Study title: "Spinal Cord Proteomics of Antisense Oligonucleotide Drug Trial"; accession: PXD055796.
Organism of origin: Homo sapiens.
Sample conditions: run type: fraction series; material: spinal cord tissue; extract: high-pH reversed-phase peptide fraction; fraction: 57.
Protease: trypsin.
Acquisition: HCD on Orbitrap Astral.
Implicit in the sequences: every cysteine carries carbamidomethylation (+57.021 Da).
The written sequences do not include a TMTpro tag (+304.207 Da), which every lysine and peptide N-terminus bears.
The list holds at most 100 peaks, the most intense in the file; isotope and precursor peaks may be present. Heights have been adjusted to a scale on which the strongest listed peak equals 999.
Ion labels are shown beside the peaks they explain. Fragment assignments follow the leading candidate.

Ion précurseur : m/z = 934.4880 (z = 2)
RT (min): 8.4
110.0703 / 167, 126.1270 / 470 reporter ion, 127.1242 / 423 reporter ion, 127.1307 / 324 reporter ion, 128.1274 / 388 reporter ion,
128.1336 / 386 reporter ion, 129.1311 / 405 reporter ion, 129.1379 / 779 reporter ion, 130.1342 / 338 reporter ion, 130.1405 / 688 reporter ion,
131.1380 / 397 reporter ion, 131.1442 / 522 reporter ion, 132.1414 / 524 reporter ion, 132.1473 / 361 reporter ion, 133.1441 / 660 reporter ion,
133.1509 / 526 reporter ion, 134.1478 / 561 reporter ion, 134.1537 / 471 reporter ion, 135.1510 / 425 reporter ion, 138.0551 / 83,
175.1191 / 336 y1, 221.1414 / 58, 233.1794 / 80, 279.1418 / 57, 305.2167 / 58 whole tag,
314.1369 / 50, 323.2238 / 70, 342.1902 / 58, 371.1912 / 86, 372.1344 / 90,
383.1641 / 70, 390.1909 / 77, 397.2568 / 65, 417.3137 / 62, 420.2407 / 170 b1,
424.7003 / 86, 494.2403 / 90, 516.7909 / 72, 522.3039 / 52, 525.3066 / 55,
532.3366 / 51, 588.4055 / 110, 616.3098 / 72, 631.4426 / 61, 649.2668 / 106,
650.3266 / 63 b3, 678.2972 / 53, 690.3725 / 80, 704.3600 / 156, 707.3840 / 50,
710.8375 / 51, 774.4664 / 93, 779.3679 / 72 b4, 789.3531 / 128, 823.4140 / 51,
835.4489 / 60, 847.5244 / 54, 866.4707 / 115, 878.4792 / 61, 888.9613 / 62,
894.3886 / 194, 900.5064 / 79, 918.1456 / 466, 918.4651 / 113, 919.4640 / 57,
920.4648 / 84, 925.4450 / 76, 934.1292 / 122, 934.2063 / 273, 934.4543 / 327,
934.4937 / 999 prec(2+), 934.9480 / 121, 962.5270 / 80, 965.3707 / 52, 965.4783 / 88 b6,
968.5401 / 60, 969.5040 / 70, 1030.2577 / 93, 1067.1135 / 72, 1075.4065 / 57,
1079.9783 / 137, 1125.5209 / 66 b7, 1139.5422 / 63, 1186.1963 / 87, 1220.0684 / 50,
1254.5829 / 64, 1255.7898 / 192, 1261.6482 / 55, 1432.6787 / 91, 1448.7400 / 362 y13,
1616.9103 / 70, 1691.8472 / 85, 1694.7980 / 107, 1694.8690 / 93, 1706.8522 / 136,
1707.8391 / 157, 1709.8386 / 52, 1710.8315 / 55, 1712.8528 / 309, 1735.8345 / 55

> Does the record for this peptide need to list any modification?
None to report.

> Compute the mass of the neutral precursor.
In daltons, 1866.961, from (m/z − 1.00728) × 2.

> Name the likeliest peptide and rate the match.
DTEESVCGATLLLR, 0.99

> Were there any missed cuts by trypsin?
No missed sites.

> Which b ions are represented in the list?
b1, b3, b4, b6 and b7.

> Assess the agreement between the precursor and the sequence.
The m/z should be 934.4914 in theory, so the error is -3.6 ppm.

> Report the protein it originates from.
Zinc finger ZZ-type and EF-hand domain-containing protein 1 (ZZEF1, O43149), residues 722 to 735.